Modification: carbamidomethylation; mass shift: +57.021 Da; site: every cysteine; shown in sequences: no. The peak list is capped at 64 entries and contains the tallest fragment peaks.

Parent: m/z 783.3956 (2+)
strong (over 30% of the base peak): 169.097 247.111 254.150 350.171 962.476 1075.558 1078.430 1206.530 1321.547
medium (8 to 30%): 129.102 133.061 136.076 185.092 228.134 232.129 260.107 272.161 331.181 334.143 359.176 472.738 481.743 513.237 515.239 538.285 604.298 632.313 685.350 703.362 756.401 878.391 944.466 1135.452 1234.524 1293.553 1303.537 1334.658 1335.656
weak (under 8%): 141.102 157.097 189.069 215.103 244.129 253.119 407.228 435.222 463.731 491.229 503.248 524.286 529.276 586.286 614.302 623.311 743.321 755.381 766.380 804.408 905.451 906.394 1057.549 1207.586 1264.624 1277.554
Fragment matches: 133.061 is y1, 215.103 is y2-NH3, 228.134 is int(GAV), 232.129 is y2, 254.150 is int(TGL-H2O), 260.107 is int(MGA), 272.161 is int(TGL), 359.176 is int(GLMG), 472.738 is b10-H2O^2, 481.743 is b10^2, 491.229 is y5, 503.248 is b5, 529.276 is b11-H2O^2, 538.285 is b11^2, 586.286 is b6-H2O, 604.298 is b6, 623.311 is b13-H2O^2, 632.313 is b13^2, 685.350 is b7-H2O, 703.362 is b7, 804.408 is b8, 905.451 is b9, 944.466 is b10-H2O, 962.476 is b10, 1057.549 is b11-H2O, 1075.558 is b11, 1334.658 is b14, 1335.656 is b14+i
Best match: TGTKDTVTTGLMGAVN
P(correct): 99%
Formula: C64H112N18O25S; Backbone bonds with an ion: 10 of 15; Protein's organism: Homo sapiens; Cleavage: one end was not made by the enzyme; Order not fixed by the main ion series: T1-D5, M12-G13

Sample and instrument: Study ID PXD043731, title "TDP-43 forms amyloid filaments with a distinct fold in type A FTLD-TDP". The analysed material came from Homo sapiens. Protease: chymotrypsin. Instrument used: Orbitrap Eclipse. Fragmentation used: HCD.